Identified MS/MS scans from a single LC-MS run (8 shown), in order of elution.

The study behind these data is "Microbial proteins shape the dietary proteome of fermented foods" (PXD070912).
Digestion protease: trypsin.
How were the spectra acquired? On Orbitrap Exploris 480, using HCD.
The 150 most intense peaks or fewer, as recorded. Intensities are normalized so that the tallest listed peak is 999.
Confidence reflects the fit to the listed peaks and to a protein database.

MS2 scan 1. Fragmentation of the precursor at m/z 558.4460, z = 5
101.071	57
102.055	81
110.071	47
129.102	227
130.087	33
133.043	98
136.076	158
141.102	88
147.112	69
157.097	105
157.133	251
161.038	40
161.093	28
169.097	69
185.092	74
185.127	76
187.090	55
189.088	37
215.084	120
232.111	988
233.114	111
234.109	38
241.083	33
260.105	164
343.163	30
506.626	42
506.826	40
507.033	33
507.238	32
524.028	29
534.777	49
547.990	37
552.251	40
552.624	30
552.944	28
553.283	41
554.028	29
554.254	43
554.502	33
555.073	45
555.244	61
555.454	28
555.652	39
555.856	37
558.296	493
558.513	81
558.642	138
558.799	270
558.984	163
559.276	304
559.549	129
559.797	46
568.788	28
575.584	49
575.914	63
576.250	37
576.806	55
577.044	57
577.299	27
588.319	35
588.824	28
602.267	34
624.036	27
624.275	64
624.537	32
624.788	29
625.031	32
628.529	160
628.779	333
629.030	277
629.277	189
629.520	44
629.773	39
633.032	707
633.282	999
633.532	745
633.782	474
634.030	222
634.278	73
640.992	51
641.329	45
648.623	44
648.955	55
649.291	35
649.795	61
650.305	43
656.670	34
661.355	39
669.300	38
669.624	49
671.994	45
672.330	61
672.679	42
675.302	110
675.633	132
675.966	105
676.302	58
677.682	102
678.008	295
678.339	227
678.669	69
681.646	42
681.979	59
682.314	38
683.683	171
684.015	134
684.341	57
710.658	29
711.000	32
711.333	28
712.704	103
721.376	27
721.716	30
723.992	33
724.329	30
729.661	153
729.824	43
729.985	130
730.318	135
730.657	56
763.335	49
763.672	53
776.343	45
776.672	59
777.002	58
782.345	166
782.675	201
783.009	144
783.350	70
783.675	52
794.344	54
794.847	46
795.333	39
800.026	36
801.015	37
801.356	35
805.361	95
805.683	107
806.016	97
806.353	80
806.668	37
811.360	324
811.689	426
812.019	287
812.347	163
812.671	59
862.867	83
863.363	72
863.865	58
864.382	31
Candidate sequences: {"C[+57.0215]VPSGTYGNKHEC[+57.0215]PC[+57.0215]YRDMKNSK": "confident, 99%"}
Mods: carbamidomethylation on C1, carbamidomethylation on C13 and carbamidomethylation on C15; Calculated monoisotopic mass: 2787.1986 Da; Residues whose order the peaks leave open: C1-V2, G8-K10, H11-E12, C15-S22
Ion assignments: 102.055: E immonium; 110.071: H immonium; 129.102: y1-18; 130.087: y1-17; 133.043: a1; 136.076: Y immonium; 147.112: y1; 232.111: a2; 233.114: a2 13C; 260.105: b2; 343.163: internal PSGT; 506.626: y21^5; 506.826: y21^5 13C; 575.584: y13^3; 575.914: y13^3 13C; 576.250: y13^3 13C2; 602.267: b6; 649.795: y10^2; 675.302: y16^3; 675.633: y16^3 13C; 675.966: y16^3 13C2; 676.302: y16^3 13C3; 729.661: y17^3; 729.824: y11^2; 763.335: y18^3; 763.672: y18^3 13C; 782.345: y19^3; 782.675: y19^3 13C; 783.009: y19^3 13C2; 783.350: y19^3 13C3; 794.344: b14^2; 794.847: b14^2 13C; 811.360: y20^3; 811.689: y20^3 13C; 812.019: y20^3 13C2; 812.347: y20^3 13C3; 862.867: y13^2; 863.363: y13^2 13C; 863.865: y13^2 13C2

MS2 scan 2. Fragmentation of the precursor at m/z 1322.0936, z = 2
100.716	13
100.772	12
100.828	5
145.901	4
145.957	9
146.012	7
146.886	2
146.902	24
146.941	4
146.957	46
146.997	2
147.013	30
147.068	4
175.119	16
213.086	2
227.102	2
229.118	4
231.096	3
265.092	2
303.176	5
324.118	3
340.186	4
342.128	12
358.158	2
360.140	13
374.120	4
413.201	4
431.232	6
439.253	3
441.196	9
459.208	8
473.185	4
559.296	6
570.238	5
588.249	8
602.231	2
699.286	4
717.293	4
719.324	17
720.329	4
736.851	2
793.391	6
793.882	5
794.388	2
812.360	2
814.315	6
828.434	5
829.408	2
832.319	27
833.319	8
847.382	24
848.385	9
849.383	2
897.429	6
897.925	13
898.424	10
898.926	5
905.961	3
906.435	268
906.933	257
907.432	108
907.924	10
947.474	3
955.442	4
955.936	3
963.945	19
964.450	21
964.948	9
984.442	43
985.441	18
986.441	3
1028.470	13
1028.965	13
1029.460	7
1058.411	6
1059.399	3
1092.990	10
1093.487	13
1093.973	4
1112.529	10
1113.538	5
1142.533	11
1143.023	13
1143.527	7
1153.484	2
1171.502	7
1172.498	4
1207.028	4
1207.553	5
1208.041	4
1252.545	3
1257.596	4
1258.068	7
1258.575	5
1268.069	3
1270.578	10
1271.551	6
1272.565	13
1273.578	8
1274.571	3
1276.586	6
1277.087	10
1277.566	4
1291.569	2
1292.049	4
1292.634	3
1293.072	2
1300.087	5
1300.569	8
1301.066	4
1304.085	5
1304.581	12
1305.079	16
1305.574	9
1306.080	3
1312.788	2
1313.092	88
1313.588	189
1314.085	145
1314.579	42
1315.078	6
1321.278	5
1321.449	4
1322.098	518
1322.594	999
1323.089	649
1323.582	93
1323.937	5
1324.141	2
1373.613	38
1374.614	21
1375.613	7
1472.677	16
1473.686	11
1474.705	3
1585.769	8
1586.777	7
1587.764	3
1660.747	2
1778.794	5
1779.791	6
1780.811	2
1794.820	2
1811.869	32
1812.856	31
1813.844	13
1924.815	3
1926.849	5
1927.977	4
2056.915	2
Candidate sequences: {"ETEVEEDPELVTC[+57.0215]KHQC[+57.0215]QQQR": "confident, 99%"}
Mods: carbamidomethylation on C13 and carbamidomethylation on C17; Calculated monoisotopic mass: 2642.1701 Da; Residues whose order the peaks leave open: E1-T2, P8-E9
Ion assignments: 175.119: y1; 213.086: b2-18; 227.102: internal PE; 229.118: internal EV; 231.096: b2; 303.176: y2; 340.186: internal PEL; 342.128: b3-18; 358.158: internal EVE; 360.140: b3; 374.120: internal EED; 431.232: y3; 439.253: internal PELV; 441.196: b4-18; 459.208: b4; 473.185: internal VEED; 559.296: y4; 570.238: b5-18; 588.249: b5; 699.286: b6-18; 717.293: b6; 719.324: y5; 720.329: y5 13C; 736.851: y11^2; 793.391: y12^2; 814.315: b7-18; 832.319: b7; 833.319: b7 13C; 847.382: y6; 848.385: y6 13C; 849.383: y6 13C2; 897.429: y14-18^2; 897.925: y14-17^2; 898.424: y14-17^2 13C; 898.926: y14-17^2 13C2; 906.435: y14^2; 906.933: y14^2 13C; 907.432: y14^2 13C2; 955.442: y15-17^2; 955.936: y15-17^2 13C; 963.945: y15^2; 964.450: y15^2 13C; 964.948: y15^2 13C2; 984.442: y7; 985.441: y7 13C; 986.441: y7 13C2; 1028.470: y16^2; 1028.965: y16^2 13C; 1029.460: y16^2 13C2; 1058.411: b9; 1092.990: y17^2; 1093.487: y17^2 13C; 1112.529: y8; 1113.538: y8 13C; 1142.533: y18^2; 1153.484: b10-18; 1171.502: b10; 1172.498: b10 13C; 1207.028: y19^2; 1252.545: b11-18; 1270.578: b11; 1272.565: y9; 1273.578: y9 13C; 1274.571: y9 13C2; 1313.092: prec-18^2; 1313.588: prec-17^2; 1314.085: prec-17^2 13C; 1314.579: prec-17^2 13C2; 1315.078: prec-17^2 13C3; 1322.098: prec^2; 1322.594: prec^2 13C; 1323.089: prec^2 13C2; 1323.582: prec^2 13C3; 1373.613: y10; 1374.614: y10 13C; 1375.613: y10 13C2; 1472.677: y11; 1473.686: y11 13C; 1585.769: y12; 1586.777: y12 13C; 1778.794: b15-18; 1779.791: b15-18 13C; 1794.820: y14-17; 1811.869: y14

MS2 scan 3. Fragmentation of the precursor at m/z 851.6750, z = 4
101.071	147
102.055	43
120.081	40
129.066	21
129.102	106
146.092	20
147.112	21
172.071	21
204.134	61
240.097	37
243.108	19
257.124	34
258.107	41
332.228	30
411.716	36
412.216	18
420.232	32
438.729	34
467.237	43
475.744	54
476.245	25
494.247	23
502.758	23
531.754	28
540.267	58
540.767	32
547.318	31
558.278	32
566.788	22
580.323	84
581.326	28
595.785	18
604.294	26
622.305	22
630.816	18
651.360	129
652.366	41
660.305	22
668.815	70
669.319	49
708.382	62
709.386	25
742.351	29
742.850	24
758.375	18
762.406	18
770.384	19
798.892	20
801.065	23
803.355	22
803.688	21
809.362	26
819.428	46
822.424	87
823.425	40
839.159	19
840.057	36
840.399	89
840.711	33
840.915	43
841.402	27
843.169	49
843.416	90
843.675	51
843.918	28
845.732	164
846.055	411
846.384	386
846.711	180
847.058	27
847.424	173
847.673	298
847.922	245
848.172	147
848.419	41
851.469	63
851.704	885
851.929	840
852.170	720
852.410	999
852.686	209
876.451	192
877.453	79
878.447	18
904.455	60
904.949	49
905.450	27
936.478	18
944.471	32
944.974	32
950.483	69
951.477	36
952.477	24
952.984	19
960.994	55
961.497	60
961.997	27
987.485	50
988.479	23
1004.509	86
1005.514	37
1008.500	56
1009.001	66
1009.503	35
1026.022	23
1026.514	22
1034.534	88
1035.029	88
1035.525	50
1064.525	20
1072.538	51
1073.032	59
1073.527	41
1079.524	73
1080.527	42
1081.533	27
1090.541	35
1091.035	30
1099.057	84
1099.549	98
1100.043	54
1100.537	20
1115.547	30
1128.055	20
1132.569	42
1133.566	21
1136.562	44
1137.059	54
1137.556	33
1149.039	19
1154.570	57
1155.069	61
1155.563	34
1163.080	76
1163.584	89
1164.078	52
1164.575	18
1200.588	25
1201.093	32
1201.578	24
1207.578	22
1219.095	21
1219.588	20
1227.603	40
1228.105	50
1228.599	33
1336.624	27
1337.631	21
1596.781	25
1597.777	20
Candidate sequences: {"RFYLAGNQEQEFLKYQQQQQGGSQSQKGK": "confident, 99%"}
Mods: none; Calculated monoisotopic mass: 3402.6705 Da; Residues whose order the peaks leave open: R1-Y3, S23-Q24, S25-Q26
Ion assignments: 101.071: Q immonium; 102.055: E immonium; 120.081: F immonium; 129.066: internal AG; 129.102: y1-18; 147.112: y1; 172.071: internal GN; 204.134: y2; 240.097: internal QE-18; 243.108: internal NQ; 257.124: internal QQ; 258.107: internal QE; 332.228: y3; 411.716: b7^2; 412.216: b7^2 13C; 438.729: y9^2; 467.237: b3; 475.744: b8^2; 476.245: b8^2 13C; 494.247: y10-17^2; 502.758: y10^2; 531.754: b9-17^2; 540.267: b9^2; 540.767: b9^2 13C; 547.318: y5; 558.278: y11-17^2; 566.788: y11^2; 580.323: b4; 581.326: b4 13C; 595.785: b10-17^2; 604.294: b10^2; 622.305: y12-17^2; 630.816: y12^2; 651.360: b5; 652.366: b5 13C; 660.305: b11-17^2; 668.815: b11^2; 669.319: b11^2 13C; 708.382: b6; 709.386: b6 13C; 742.351: b12^2; 742.850: b12^2 13C; 762.406: y7; 798.892: b13^2; 819.428: y8; 822.424: b7; 823.425: b7 13C; 840.399: y15^2; 843.416: b20^3; 847.424: prec-17^4; 847.673: prec-17^4 13C; 847.922: prec-17^4 13C2; 848.172: prec-17^4 13C3; 876.451: y9; 877.453: y9 13C; 904.455: y16^2; 904.949: y16^2 13C; 905.450: y16^2 13C2; 944.471: b15^2; 944.974: b15^2 13C; 950.483: b8; 960.994: y17^2; 961.497: y17^2 13C; 961.997: y17^2 13C2; 987.485: y10-17; 1004.509: y10; 1005.514: y10 13C; 1008.500: b16^2; 1009.001: b16^2 13C; 1009.503: b16^2 13C2; 1026.022: y18-17^2; 1034.534: y18^2; 1035.029: y18^2 13C; 1035.525: y18^2 13C2; 1072.538: b17^2; 1073.032: b17^2 13C; 1073.527: b17^2 13C2; 1079.524: b9; 1080.527: b9 13C; 1081.533: b9 13C2; 1090.541: y19-17^2; 1091.035: y19-17^2 13C; 1099.057: y19^2; 1099.549: y19^2 13C; 1100.043: y19^2 13C2; 1100.537: y19^2 13C3; 1115.547: y11-17; 1128.055: b18-17^2; 1132.569: y11; 1133.566: y11 13C; 1136.562: b18^2; 1137.059: b18^2 13C; 1137.556: b18^2 13C2; 1154.570: y20-17^2; 1155.069: y20-17^2 13C; 1155.563: y20-17^2 13C2; 1163.080: y20^2; 1163.584: y20^2 13C; 1164.078: y20^2 13C2; 1164.575: y20^2 13C3; 1200.588: b19^2; 1201.093: b19^2 13C; 1207.578: b10; 1219.095: y21-17^2; 1219.588: y21-17^2 13C; 1227.603: y21^2; 1228.105: y21^2 13C; 1228.599: y21^2 13C2; 1336.624: b11; 1337.631: b11 13C; 1596.781: b13; 1597.777: b13 13C

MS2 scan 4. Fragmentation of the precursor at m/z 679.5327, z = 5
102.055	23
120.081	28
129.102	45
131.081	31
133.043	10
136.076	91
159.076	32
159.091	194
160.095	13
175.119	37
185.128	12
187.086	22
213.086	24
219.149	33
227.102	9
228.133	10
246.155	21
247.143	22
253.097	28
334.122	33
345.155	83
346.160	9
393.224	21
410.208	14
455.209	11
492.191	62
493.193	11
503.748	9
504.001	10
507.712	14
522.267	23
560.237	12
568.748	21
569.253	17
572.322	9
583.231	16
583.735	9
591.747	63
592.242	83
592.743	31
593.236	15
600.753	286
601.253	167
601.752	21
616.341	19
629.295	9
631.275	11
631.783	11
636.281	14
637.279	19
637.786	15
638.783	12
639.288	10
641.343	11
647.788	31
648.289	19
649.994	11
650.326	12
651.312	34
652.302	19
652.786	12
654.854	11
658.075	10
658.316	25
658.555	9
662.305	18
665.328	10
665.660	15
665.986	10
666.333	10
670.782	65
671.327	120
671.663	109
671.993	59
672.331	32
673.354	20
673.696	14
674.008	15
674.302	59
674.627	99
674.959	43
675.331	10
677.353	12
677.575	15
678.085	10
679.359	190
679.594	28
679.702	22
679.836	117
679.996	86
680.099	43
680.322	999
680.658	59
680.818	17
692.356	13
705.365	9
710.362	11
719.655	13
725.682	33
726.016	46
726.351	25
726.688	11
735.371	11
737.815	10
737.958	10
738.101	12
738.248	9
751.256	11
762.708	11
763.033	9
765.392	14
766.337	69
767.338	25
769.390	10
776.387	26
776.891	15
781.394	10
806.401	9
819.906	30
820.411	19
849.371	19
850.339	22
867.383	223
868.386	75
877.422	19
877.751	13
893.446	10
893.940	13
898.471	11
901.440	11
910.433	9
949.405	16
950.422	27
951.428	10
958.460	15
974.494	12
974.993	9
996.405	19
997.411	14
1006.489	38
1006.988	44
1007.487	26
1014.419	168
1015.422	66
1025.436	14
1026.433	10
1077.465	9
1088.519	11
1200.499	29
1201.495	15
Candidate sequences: {"VFYLAGNPDIEYPETM[+15.9949]QQQQQQKSHGGRK": "fairly confident, 90%"}
Mods: oxidation on M16; Calculated monoisotopic mass: 3392.6208 Da; Residues whose order the peaks leave open: V1-F2, L4-N7, P8-D9, I10-E11, P13-E14, T15-M16, Q18-K23, S24-K29
Ion assignments: 102.055: E immonium; 120.081: F immonium; 129.102: y1-18; 136.076: Y immonium; 219.149: a2; 247.143: b2; 410.208: b3; 641.343: y6; 671.327: y17^3; 671.663: y17^3 13C; 671.993: y17^3 13C2; 672.331: y17^3 13C3; 705.365: y12^2; 725.682: y18^3; 726.016: y18^3 13C; 726.351: y18^3 13C2; 726.688: y18^3 13C3; 765.392: b7; 769.390: y13^2; 806.401: y20^3; 893.446: y15^2; 893.940: y15^2 13C; 974.494: y17-64^2; 974.993: y17-64^2 13C; 1006.489: y17^2; 1006.988: y17^2 13C; 1007.487: y17^2 13C2
Probable co-eluting peptide: SAWM[+15.9949]TDEEFAR/2 at m/z 679.79, with 159.076: b2; 175.119: y1; 246.155: y2; 345.155: b3; 393.224: y3; 492.191: b4; 522.267: y4; 593.236: b5; 651.312: y5; 766.337: y6; 867.383: y7; 1014.419: y8; 1200.499: y9

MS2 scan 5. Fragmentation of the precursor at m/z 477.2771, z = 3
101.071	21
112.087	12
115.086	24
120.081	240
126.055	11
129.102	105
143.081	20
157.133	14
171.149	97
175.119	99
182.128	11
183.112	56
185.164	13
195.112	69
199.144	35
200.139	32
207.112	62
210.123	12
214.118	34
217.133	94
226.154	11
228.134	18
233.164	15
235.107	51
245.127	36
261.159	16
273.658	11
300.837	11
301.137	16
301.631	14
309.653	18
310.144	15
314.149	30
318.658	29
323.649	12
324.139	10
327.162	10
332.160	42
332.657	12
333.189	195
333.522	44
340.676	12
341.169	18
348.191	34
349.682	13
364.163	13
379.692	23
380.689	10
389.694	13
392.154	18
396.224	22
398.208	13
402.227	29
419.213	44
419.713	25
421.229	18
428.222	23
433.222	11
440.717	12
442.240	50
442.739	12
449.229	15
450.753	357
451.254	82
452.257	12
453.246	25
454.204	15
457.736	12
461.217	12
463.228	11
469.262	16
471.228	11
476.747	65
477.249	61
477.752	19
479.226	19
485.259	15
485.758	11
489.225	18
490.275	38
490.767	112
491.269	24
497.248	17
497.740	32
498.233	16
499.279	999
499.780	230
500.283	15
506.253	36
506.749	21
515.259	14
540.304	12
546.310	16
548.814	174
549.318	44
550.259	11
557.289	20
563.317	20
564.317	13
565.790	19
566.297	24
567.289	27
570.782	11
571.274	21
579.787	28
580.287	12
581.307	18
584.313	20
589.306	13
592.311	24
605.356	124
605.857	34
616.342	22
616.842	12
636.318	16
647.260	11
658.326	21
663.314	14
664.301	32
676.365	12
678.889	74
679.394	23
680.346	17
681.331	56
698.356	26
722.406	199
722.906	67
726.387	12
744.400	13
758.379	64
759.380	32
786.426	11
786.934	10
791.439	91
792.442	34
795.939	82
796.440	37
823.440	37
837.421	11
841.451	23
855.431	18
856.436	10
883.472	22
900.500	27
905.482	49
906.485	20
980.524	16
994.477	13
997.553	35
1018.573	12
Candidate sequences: {"VVAAALNPIDYKR": "fairly confident, 90%"}
Mods: none; Calculated monoisotopic mass: 1428.8089 Da; Residues whose order the peaks leave open: P8-I9, D10-K12
Ion assignments: 112.087: R-17 immonium; 171.149: a2; 175.119: y1; 199.144: b2; 396.224: y6^2; 453.246: y7^2; 581.307: y4; 616.342: y11^2; 616.842: y11^2 13C; 791.439: y6; 792.442: y6 13C; 905.482: y7; 906.485: y7 13C; 1018.573: y8
Probable co-eluting peptide: QVKNNNPFSFLVPPKESQRR/5 at m/z 477.86, with 228.134: b2; 546.310: y4; 584.313: b5; 698.356: b6; 900.500: y7; 997.553: y8

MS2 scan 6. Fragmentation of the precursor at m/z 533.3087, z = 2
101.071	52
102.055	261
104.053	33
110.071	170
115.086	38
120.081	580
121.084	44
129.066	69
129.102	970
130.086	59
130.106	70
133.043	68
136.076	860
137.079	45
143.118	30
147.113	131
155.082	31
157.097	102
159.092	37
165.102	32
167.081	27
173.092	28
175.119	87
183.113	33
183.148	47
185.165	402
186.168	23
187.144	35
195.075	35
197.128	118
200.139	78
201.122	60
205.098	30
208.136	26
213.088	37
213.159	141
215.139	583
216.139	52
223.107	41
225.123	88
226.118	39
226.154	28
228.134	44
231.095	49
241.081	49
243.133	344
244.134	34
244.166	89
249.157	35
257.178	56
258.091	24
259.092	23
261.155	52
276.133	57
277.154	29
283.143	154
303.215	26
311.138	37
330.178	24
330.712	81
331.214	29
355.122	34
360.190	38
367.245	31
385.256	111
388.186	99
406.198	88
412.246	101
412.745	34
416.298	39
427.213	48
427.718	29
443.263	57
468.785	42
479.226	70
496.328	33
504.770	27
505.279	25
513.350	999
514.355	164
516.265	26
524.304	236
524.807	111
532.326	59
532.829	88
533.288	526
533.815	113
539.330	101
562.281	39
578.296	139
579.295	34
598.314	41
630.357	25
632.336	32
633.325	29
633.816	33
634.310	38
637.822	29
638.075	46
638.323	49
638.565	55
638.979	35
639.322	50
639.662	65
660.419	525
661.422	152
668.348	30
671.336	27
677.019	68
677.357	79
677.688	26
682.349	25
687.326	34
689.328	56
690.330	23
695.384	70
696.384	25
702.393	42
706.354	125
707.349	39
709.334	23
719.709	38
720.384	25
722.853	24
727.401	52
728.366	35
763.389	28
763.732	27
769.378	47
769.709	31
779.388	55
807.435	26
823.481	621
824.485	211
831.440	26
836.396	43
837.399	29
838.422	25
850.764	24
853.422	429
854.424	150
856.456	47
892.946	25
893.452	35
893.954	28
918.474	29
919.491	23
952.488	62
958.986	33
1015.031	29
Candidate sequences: {"ELYFPLRK": "confident, 99%"}
Mods: none; Calculated monoisotopic mass: 1064.6019 Da; Residues whose order the peaks leave open: none
Ion assignments: 102.055: a1; 120.081: F immonium; 121.084: F immonium 13C; 129.102: y1-18; 130.086: y1-17; 130.106: y1-18 13C; 136.076: Y immonium; 137.079: Y immonium 13C; 147.113: y1; 215.139: a2; 225.123: b2-18; 243.133: b2; 244.134: b2 13C; 249.157: internal LY-28; 257.178: y4^2; 277.154: internal LY; 283.143: internal YF-28; 303.215: y2; 311.138: internal YF; 330.712: y5^2; 331.214: y5^2 13C; 367.245: internal PLR; 388.186: b3-18; 406.198: b3; 412.246: y6^2; 412.745: y6^2 13C; 416.298: y3; 468.785: y7^2; 496.328: y4-17; 513.350: y4; 514.355: y4 13C; 524.304: prec-18^2; 524.807: prec-18^2 13C; 660.419: y5; 661.422: y5 13C; 823.481: y6; 824.485: y6 13C

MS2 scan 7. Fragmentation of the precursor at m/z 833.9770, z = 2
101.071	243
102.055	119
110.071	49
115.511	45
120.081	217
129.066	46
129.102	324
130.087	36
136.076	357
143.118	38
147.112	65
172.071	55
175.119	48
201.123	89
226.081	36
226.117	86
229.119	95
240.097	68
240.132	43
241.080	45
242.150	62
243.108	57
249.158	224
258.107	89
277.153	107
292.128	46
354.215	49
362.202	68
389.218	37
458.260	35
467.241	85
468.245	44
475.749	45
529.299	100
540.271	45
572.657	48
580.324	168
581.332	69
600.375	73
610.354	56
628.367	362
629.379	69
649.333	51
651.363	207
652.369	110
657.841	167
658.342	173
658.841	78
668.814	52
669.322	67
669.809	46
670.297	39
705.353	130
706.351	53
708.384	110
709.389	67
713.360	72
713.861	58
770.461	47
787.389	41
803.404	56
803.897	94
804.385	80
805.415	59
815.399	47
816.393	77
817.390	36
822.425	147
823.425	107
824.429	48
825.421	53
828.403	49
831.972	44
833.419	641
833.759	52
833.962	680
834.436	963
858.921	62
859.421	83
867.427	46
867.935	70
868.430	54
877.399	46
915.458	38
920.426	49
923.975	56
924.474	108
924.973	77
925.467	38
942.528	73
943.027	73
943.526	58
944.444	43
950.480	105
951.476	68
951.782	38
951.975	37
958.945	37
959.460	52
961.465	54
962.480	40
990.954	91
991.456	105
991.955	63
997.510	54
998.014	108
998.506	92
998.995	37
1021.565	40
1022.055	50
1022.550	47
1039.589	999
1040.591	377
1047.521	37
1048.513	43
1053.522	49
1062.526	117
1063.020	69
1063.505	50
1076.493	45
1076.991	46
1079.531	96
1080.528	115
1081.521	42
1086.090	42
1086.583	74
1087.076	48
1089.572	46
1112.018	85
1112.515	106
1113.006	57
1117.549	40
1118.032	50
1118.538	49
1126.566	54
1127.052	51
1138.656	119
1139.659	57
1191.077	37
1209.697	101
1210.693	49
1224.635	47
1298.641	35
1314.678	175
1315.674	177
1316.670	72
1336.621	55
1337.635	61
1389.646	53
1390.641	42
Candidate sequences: {"KSELAVPTAPQVSLAR": "fairly confident, 90%"}
Mods: none; Calculated monoisotopic mass: 1665.9414 Da; Residues whose order the peaks leave open: K1-L4, T8-A9, P10-A15
Ion assignments: 101.071: Q immonium; 102.055: E immonium; 175.119: y1; 458.260: b4; 529.299: b5; 600.375: a6; 610.354: b6-18; 628.367: b6; 708.384: b7-17; 709.389: b7-17 13C; 770.461: y7; 942.528: y9; 943.526: y9 13C; 1021.565: y10-18; 1039.589: y10; 1040.591: y10 13C; 1138.656: y11; 1139.659: y11 13C; 1209.697: y12; 1210.693: y12 13C
Probable co-eluting peptide: RFYLAGNQEQEFLQYQPQKQQGGTQSQK/4 at m/z 833.16, with 147.112: y1; 362.202: y3; 467.241: b3; 580.324: b4; 651.363: b5; 705.353: y7; 822.425: b7; 950.480: b8; 961.465: y9; 1079.531: b9; 1089.572: y10; 1314.678: y12; 1336.621: b11

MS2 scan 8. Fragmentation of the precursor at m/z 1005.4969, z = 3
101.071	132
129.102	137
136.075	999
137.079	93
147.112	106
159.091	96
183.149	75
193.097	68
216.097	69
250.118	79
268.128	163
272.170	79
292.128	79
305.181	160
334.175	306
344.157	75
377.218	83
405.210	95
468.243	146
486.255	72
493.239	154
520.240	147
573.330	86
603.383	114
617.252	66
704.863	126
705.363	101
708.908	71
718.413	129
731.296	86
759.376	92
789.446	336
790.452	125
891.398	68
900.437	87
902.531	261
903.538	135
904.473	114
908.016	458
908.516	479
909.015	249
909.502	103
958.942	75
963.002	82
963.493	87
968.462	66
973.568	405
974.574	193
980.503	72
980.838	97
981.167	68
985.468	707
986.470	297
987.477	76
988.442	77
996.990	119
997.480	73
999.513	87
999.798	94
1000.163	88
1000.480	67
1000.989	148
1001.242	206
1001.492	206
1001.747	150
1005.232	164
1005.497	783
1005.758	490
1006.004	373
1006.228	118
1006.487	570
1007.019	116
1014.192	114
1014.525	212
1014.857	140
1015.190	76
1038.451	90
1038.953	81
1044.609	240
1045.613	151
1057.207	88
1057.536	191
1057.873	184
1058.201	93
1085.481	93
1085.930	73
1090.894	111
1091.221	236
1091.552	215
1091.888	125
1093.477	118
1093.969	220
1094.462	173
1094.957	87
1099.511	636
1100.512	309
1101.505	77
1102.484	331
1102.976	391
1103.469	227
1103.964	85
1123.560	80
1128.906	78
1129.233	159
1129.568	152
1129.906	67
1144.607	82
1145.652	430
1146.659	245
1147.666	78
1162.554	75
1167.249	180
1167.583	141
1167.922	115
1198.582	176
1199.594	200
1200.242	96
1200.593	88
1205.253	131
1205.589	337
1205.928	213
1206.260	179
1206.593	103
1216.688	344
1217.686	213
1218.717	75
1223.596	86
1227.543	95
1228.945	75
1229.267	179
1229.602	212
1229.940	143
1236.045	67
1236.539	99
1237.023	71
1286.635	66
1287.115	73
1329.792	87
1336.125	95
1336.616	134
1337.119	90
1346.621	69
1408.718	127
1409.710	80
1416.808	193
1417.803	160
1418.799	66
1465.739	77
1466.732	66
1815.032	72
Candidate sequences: {"QSQVSELKYEGNWGPLVNPESQQGSPR": "fairly confident, 90%"}
Mods: none; Calculated monoisotopic mass: 3013.4530 Da; Residues whose order the peaks leave open: Q1-S2, S5-W13, P15-L16, P19-E20, S21-S25, P26-R27
Ion assignments: 101.071: a1; 136.075: Y immonium; 137.079: Y immonium 13C; 159.091: W immonium; 216.097: b2; 272.170: y2; 344.157: b3; 493.239: y9^2; 704.863: y13^2; 705.363: y13^2 13C; 759.376: y7; 900.437: b16-17^2; 985.468: y9; 986.470: y9 13C; 987.477: y9 13C2; 1005.497: prec^3; 1099.511: y10; 1100.512: y10 13C; 1198.582: y11; 1199.594: y11 13C; 1200.593: y11 13C2; 1286.635: y23^2; 1346.621: b12-17; 1408.718: y13; 1409.710: y13 13C; 1465.739: y14; 1466.732: y14 13C
Probable co-eluting peptide: LGYADNNTETTQASHQENTQPSTISLATAAIADKAVSAK/4 at m/z 1005.25, with 147.112: y1; 305.181: y3; 334.175: b3; 520.240: b5; 603.383: y6; 718.413: y7; 789.446: y8; 902.531: y9; 973.568: y10; 1044.609: y11; 1145.652: y12; 1216.688: y13; 1416.808: y15; 1815.032: y19